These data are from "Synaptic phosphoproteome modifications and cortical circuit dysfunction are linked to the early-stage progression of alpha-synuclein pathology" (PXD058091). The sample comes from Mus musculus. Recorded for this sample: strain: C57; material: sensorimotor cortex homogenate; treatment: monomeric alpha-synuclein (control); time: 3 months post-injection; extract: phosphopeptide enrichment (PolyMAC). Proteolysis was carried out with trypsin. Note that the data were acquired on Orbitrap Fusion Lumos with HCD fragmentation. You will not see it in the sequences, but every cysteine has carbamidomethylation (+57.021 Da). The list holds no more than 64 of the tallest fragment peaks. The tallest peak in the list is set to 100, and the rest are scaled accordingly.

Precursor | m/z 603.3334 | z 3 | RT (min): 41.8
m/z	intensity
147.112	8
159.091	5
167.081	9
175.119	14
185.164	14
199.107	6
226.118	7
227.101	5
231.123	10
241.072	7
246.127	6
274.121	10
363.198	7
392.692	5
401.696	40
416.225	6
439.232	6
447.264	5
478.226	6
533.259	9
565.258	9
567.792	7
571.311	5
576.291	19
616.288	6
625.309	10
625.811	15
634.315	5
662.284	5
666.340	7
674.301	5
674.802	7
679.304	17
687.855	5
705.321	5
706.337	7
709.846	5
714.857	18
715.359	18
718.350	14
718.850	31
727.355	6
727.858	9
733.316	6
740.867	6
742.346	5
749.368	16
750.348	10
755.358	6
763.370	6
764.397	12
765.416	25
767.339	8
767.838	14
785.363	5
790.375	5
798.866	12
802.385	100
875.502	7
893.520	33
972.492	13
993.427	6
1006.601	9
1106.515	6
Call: KHVLSGTLGIPEHTYR
Match confidence: fairly confident
Modified residues: none
Elemental formula: C81H130N24O23
Precursor error: +2.4 ppm
Share of listed intensity explained: 36%
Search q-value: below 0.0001
Protein: Thy-1 membrane glycoprotein (Thy1, P01831)
Protein positions: 61-76
Species: Mus musculus
Precursor neutral mass: 1806.978 Da
Residues whose order the peaks leave open: K1-L8, T14-Y15
Interpreted peaks:
147.112	8	?
159.091	5	?
167.081	9	?
175.119	14	y1+
185.164	14	?
199.107	6	?
226.118	7	?
227.101	5	?
231.123	10	?
241.072	7	?
246.127	6	?
274.121	10	?
363.198	7	?
392.692	5	y6-H2O++
401.696	40	y6++
416.225	6	?
439.232	6	y3+
447.264	5	b9++
478.226	6	?
533.259	9	?
565.258	9	?
567.792	7	?
571.311	5	?
576.291	19	y4+
616.288	6	?
625.309	10	?
625.811	15	?
634.315	5	?
662.284	5	?
666.340	7	?
674.301	5	?
674.802	7	?
679.304	17	?
687.855	5	?
705.321	5	y5+
706.337	7	?
709.846	5	?
714.857	18	?
715.359	18	?
718.350	14	?
718.850	31	?
727.355	6	?
727.858	9	?
733.316	6	?
740.867	6	?
742.346	5	?
749.368	16	?
750.348	10	?
755.358	6	?
763.370	6	?
764.397	12	?
765.416	25	?
767.339	8	?
767.838	14	?
785.363	5	y6-NH3+
790.375	5	?
798.866	12	?
802.385	100	y6+
875.502	7	b9-H2O+
893.520	33	b9+
972.492	13	y8+
993.427	6	?
1006.601	9	b10+
1106.515	6	?